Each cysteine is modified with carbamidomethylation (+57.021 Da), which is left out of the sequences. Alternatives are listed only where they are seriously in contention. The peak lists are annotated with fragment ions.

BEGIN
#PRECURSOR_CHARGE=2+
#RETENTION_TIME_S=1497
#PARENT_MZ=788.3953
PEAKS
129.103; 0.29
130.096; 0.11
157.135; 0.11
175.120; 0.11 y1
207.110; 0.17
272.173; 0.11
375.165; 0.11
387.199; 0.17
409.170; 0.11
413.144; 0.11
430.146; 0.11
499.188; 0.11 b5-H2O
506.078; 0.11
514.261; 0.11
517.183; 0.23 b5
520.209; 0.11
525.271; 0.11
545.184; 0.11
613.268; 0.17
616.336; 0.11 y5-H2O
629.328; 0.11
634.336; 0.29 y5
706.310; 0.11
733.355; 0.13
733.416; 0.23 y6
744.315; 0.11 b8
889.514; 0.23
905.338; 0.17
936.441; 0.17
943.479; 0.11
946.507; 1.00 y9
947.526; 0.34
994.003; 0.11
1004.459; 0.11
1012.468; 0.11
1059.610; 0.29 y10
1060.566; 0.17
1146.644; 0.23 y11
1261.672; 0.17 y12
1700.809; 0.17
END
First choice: DAQDSIGGVVTCVVR
Assignment confidence: near certain, 99%
Other contenders: -
Theoretical neutral mass: 1574.7723 Da
Backbone bonds with an ion: 8 of 14
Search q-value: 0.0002
Observed mass: 1574.776 Da
Stretches of unproven order: D1-Q3, T11-V14

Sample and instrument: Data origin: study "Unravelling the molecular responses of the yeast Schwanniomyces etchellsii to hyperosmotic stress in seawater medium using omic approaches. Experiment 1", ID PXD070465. Proteins were cut into peptides with trypsin. Instrument | TripleTOF 6600+.